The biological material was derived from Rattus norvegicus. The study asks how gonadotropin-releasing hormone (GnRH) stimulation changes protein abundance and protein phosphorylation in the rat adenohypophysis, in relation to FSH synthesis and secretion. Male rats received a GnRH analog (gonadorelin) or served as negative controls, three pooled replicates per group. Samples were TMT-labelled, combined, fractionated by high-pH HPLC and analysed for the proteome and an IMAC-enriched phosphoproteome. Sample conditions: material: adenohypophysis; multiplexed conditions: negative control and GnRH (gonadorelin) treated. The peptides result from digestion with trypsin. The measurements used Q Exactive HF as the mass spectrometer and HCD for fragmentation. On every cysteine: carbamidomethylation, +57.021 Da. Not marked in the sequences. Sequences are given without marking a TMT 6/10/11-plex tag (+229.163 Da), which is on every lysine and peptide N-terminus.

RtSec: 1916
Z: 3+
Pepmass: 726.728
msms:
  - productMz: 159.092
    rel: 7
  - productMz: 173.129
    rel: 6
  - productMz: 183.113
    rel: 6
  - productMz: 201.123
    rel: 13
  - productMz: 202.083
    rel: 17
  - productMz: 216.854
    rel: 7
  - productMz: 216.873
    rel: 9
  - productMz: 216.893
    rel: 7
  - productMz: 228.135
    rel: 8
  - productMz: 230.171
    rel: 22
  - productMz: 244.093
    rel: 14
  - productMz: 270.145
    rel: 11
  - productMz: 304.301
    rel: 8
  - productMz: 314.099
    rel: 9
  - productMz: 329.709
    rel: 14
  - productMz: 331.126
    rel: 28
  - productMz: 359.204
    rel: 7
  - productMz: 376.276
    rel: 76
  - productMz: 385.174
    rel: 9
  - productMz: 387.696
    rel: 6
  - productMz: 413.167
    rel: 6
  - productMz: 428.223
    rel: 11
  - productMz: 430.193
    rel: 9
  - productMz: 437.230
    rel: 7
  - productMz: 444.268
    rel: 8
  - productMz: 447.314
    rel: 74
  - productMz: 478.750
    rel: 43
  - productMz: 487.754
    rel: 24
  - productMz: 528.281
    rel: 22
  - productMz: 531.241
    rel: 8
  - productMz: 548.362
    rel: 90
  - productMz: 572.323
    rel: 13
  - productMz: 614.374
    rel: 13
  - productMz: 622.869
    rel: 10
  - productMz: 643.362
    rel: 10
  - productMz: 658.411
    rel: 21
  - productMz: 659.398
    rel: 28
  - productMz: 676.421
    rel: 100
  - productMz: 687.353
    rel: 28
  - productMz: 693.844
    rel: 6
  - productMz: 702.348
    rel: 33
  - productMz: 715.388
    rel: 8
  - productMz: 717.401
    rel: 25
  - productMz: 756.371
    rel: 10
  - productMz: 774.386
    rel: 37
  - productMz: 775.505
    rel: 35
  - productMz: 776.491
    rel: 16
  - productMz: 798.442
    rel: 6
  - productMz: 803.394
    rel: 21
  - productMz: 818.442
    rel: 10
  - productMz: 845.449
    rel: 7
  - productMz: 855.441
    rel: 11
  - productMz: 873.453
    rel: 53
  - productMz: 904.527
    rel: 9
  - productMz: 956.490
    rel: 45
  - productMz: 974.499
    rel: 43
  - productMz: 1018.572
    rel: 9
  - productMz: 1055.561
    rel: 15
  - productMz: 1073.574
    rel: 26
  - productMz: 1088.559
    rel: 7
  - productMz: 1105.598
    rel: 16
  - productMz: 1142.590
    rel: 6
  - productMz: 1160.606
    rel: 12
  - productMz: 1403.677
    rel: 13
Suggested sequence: DVQDSVTVSNEVQTAK (prob. 0.99)
PTMs: only the fixed ones
Chemical formula: C86[13C]8H158N22[15N]2O34
Intensity explained: 68%
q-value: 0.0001
Precursor neutral mass: 2177.162 Da
Order not shown by the fragments: D1-V2
What each peak is:
m/z 173.129: internal VT-CO
m/z 183.113: internal VT-H2O
m/z 201.123: internal VT
m/z 202.083: internal SN
m/z 228.135: internal VQ
m/z 230.171: intact tag
m/z 244.093: internal QD
m/z 329.709: y4-H2O++
m/z 331.126: internal QDS
m/z 376.276: y1
m/z 430.193: internal VQDS
m/z 444.268: b2
m/z 447.314: y2
m/z 548.362: y3
m/z 572.323: b3
m/z 658.411: y4-H2O
m/z 659.398: y4-NH3
m/z 676.421: y4
m/z 687.353: b4
m/z 756.371: b5-H2O
m/z 774.386: b5
m/z 855.441: b6-H2O
m/z 873.453: b6
m/z 904.527: y6
m/z 956.490: b7-H2O
m/z 974.499: b7
m/z 1018.572: y7
m/z 1055.561: b8-H2O
m/z 1073.574: b8
m/z 1105.598: y8
m/z 1142.590: b9-H2O
m/z 1160.606: b9
m/z 1403.677: b11
Probably mixed in: AINDCPTSSLATPEDK [z=3] - b4 643.362, y4 717.401, b5 803.394, y5 818.442